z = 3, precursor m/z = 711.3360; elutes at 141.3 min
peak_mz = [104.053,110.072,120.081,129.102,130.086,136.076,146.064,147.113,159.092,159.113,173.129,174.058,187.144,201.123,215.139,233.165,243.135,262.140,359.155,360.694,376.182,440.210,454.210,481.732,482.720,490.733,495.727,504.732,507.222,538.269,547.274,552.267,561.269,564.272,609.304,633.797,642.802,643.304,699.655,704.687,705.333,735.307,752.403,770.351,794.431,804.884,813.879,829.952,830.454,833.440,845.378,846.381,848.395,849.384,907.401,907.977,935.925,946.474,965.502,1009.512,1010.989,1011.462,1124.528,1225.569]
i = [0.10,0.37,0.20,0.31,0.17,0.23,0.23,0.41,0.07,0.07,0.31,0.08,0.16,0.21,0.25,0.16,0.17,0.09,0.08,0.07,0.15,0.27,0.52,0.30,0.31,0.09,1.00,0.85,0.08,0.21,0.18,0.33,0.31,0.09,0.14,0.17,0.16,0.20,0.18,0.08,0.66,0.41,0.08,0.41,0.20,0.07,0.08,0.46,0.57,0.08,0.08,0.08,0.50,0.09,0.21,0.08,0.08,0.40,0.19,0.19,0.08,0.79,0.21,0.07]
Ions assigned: 147.113: y1 +K, 262.140: y2 +D, 376.182: y3 +N, 507.222: y4 +M, 735.307: y6 +NN, 848.395: y7 +I, 1011.462: y8 +Y, 1124.528: y9 +I, 1225.569: y10 +T, 770.351: b6, 907.401: b7 +H, 454.210: b7(2+), 504.732: b8(2+) +T, 561.269: b9(2+) +I, 642.802: b10(2+) +Y, 935.925: b15(2+), 129.102: y1-H2O, 130.086: y1-NH3, 359.155: y3-NH3, 495.727: b8-H2O(2+), 552.267: b9-H2O(2+), 633.797: b10-H2O(2+), 804.884: b13-NH3(2+), 705.333: prec-H2O(3+), 187.144: int(TI-CO), 215.139: int(TI), 104.053: immonium M, 110.072: immonium H, 136.076: immonium Y, 643.304: b10(2+) 13C
Top candidate: (+43.01)-MDIRPNHTIYINNMNDK [90%]
PTMs: carbamylation on the N-terminus
Formula: C89H142N28O29S2
Calculated mass: 2130.9939 Da
Error: -3.6 ppm
Share of listed intensity explained: 61%
Source protein: U2 small nuclear ribonucleoprotein B'' (SNRPB2, P08579)
Protein positions: 1-17
Species: Homo sapiens

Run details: Taxon: Homo sapiens. Sample details: material: colorectal tissue, microdissected cells (FFPE); clinical group: cancer. The proteins were cleaved with trypsin. Precursors were fragmented using HCD.